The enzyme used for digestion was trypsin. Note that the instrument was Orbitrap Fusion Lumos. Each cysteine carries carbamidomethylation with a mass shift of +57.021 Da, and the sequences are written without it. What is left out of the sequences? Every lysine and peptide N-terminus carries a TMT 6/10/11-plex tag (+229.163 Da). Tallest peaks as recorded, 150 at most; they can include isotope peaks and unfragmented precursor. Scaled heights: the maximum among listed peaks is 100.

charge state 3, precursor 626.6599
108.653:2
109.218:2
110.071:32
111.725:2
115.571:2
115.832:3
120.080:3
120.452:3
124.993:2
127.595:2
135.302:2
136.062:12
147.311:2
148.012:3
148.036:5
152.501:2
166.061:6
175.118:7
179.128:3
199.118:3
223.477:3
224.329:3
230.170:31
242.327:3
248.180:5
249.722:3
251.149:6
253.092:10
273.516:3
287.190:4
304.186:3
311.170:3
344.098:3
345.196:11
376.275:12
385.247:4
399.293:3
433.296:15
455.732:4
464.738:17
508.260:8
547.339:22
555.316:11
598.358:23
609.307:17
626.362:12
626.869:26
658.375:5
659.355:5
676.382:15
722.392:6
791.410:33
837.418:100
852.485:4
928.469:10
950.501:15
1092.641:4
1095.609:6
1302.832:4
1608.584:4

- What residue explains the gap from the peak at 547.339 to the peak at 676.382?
  The gap comes to 129.043. The residue that fits is glutamate (E), residue mass 129.043.

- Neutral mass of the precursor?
  1876.958 Da [(m/z − 1.00728) × 3].

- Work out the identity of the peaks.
  H immonium (110.071); whole tag (230.170); int(IH) (251.149); int(HD) (253.092); b1 (345.196); y1 (376.275); y2 (433.296); y6-H2O(2+) (455.732); y6(2+) (464.738); b2 (508.260); y3 (547.339); b3 (609.307); y4-H2O (658.375); y4-NH3 (659.355); y4 (676.382); b4 (722.392); y5 (791.410); b5 (837.418); y6 (928.469); b6 (950.501)

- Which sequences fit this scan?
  {"DYTLDIHDENGK": 0.99}

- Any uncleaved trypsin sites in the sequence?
  No, none.